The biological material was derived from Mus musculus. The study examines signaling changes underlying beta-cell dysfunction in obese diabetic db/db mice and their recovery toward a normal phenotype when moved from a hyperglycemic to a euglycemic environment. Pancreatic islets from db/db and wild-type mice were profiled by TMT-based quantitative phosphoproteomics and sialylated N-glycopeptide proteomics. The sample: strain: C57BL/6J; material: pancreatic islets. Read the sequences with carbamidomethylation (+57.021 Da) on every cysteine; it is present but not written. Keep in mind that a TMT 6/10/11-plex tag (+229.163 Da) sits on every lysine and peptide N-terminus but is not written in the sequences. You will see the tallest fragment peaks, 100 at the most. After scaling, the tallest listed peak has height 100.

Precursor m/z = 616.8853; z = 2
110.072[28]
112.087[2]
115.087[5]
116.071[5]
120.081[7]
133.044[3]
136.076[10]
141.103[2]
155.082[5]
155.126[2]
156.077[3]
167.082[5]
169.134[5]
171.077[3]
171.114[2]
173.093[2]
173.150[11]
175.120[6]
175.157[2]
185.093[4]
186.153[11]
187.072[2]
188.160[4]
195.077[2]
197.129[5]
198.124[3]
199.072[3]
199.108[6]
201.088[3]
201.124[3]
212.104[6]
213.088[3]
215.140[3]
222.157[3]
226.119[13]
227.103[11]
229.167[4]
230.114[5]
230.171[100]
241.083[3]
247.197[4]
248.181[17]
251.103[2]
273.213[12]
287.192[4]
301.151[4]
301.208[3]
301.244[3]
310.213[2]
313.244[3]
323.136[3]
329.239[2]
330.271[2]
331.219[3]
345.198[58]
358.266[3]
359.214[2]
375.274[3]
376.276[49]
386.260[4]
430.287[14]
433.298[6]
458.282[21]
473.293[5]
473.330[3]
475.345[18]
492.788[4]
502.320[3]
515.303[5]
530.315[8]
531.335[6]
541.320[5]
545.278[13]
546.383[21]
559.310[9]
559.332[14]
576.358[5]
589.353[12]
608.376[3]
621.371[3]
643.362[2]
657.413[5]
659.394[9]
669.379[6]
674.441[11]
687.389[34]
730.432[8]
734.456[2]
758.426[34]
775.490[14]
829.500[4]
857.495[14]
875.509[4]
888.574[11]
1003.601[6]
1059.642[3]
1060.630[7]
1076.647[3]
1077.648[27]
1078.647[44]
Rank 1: N(+0.98)LTQAVK, probability 99%
Modifications: deamidation on N1
Calculated monoisotopic mass: 1231.7542 Da
Share of listed intensity explained: 51%
Bond coverage: 6 of 6
Neutral mass: 1231.756 Da
Stretches of unproven order: none
Annotated peaks:
* 230.171 = intact tag
* 301.151 = int. TQA
* 345.198 = b_1
* 358.266 = y_1-H2O
* 376.276 = y_1
* 430.287 = a_2
* 458.282 = b_2
* 475.345 = y_2
* 531.335 = a_3
* 541.320 = b_3-H2O
* 546.383 = y_3
* 559.332 = b_3
* 608.376 = prec-NH3++
* 657.413 = y_4-NH3
* 659.394 = a_4
* 669.379 = b_4-H2O
* 674.441 = y_4
* 687.389 = b_4
* 730.432 = a_5
* 758.426 = b_5
* 775.490 = y_5
* 829.500 = a_6
* 857.495 = b_6
* 888.574 = y_6